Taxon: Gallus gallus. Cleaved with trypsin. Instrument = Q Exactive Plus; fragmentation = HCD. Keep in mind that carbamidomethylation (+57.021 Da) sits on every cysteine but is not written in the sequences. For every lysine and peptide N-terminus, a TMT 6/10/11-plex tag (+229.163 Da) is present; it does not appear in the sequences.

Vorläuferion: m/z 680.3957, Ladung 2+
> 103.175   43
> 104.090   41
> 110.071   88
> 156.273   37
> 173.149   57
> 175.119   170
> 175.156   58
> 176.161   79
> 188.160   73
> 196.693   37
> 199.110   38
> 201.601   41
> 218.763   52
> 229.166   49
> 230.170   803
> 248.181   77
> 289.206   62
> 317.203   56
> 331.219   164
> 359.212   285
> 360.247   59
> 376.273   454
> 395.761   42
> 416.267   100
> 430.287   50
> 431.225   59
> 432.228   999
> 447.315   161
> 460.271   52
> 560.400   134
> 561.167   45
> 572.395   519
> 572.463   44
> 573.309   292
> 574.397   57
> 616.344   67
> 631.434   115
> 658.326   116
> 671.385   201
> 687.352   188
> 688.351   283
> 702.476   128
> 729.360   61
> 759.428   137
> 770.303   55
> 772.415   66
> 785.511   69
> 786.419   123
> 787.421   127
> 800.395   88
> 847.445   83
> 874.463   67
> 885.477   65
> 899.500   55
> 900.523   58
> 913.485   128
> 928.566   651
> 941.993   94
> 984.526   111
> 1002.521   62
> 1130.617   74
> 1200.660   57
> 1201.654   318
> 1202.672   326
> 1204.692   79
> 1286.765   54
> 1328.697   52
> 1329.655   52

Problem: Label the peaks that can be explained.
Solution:
* 376.273 = y1 +K
* 447.315 = y2 +A
* 560.400 = y3 +L
* 631.434 = y4 +A
* 702.476 = y5 +A
* 416.267 = y6^2 +E
* 928.566 = y7 +P
* 317.203 = b1 +S
* 432.228 = b2 +D
* 658.326 = b4 +PE
* 729.360 = b5 +A
* 800.395 = b6 +A
* 913.485 = b7 +L
* 984.526 = b8 +A
* 430.287 = y2-17
* 289.206 = a1
* 671.385 = precursor-18^2
* 230.170 = intact tag

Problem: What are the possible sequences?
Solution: SDPEAALAK, probability 99%

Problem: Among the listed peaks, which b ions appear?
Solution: b1, b2, b4, b5, b6, b7 and b8.

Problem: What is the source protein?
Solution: UTP14A small subunit processome component (UTP14A, A0A8V0YPS6), residues 289 to 297.